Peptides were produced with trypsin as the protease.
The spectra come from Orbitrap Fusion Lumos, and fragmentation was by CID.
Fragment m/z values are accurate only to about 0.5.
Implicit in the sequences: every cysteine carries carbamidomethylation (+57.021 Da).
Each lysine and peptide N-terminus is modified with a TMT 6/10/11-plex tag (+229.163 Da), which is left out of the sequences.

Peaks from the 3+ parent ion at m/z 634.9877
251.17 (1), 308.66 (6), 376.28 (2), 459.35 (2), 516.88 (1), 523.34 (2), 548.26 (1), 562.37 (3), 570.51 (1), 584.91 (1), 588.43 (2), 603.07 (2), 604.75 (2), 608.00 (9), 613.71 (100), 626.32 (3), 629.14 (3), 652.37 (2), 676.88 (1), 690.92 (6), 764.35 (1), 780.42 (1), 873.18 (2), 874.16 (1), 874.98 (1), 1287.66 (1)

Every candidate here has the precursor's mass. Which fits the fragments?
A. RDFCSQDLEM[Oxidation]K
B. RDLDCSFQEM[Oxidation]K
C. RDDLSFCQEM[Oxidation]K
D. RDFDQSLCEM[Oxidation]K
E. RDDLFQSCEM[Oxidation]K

The answer is C, RDDLSFCQEM[Oxidation]K. A count of matched b and y ions gives 8 for A, 9 for B, 11 for C, 8 for D and 9 for E.

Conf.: 0.99
Matched peaks: b3(2+) at 308.66 | y1 at 376.28 | y2 at 523.34 | b7(2+) at 562.37 | b8(2+) at 626.32 | prec-H2O(3+) at 629.14 | y3 at 652.37 | b9(2+) at 690.92 | y4 at 780.42 | y8 at 1287.66